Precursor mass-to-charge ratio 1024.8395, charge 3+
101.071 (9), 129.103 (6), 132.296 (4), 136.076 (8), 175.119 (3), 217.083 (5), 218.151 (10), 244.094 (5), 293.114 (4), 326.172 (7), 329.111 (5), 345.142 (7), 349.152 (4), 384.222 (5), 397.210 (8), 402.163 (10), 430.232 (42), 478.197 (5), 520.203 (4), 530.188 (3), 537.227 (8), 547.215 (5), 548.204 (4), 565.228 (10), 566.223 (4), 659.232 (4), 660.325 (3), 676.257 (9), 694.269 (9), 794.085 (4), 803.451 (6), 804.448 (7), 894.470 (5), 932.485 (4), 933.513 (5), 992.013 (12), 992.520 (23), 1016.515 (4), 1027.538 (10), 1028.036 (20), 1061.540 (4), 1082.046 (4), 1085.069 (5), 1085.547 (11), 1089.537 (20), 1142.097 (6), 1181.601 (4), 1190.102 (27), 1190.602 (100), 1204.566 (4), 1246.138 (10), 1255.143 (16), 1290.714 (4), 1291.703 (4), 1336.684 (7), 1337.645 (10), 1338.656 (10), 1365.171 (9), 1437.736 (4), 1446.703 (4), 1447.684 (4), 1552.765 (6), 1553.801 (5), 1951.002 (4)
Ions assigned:
mz,ion
218.151,y2
430.232,y4
1089.537,y10
1204.566,y11
1446.703,y13
992.013,y19^2
1027.538,y20^2
217.083,b2
345.142,b3
402.163,b4
565.228,b5
694.269,b6
129.103,y1-H2O
1181.601,y23-NH3^2
1246.138,y24-NH3^2
547.215,b5-H2O
548.204,b5-NH3
676.257,b6-H2O
326.172,internal PLD
349.152,internal QGY
397.210,internal PLDA
478.197,internal QGYE
101.071,immonium Q
136.076,immonium Y
992.520,y19^2 M+1
1028.036,y20^2 M+1
Peptide: TDQGYEPLDAPVAGLVLEDPARYGDPDAK
Certainty: 90%
Formula: C135H206N34O48 | Matched intensity: 45% | Bonds covered: 12 of 28 | Protein: DNA-binding protein, putative (DVU_0682, Q72E96) | Precursor neutral mass: 3071.497 Da | Residues whose order the peaks leave open: T1-D2, P7-D9, P11-V16, L17-E18, P20-D25, P26-D27, A28-K29

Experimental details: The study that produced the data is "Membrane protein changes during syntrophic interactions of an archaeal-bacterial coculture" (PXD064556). Organisms in this study: Nitratidesulfovibrio vulgaris str. Hildenborough and Methanococcus maripaludis S2. Recorded for this sample: material: whole cells; medium: CCMA medium, anaerobic, 37 °C; time: stationary phase. The protein sample was treated with trypsin for digestion. Acquisition: HCD on Orbitrap Exploris 480.